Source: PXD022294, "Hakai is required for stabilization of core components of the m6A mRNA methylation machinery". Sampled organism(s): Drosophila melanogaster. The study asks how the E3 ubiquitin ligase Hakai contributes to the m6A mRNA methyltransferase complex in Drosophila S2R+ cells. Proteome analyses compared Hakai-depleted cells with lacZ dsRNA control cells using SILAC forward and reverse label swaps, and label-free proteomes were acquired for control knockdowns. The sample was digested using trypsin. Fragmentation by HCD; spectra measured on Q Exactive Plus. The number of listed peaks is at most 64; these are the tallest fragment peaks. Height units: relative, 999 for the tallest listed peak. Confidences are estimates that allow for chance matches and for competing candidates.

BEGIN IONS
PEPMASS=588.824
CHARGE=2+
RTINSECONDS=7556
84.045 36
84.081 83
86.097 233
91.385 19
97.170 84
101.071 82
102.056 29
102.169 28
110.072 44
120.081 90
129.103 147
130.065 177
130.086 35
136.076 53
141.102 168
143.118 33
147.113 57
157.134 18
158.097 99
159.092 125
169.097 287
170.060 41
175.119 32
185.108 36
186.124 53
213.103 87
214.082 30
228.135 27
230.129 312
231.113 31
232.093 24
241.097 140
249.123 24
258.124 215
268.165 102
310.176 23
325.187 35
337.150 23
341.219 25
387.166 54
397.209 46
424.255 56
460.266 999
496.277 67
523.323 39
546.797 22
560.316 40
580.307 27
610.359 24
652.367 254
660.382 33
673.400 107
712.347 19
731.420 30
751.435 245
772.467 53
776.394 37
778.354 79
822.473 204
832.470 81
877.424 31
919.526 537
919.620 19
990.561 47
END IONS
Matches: {"WAPAVGVVSYK": "99%"}
Modifications: none
Organism: Drosophila melanogaster
Peaks accounted for: immonium K-NH3 = 84.081; y1-H2O = 129.103; y1-NH3 = 130.086; immonium Y = 136.076; AP-CO internal = 141.102; y1 = 147.113; immonium W = 159.092; AP internal = 169.097; AVG internal = 228.135; a2 = 230.129; b2 = 258.124; PAV internal = 268.165; y2 = 310.176; PAVG internal = 325.187; y3 = 397.209; PAVGV internal = 424.255; y9++ = 460.266; y4 = 496.277; PAVGVV internal = 523.323; parent-NH3++ = 580.307; y6 = 652.367; y7 = 751.435; y8 = 822.473; y9 = 919.526; y10 = 990.561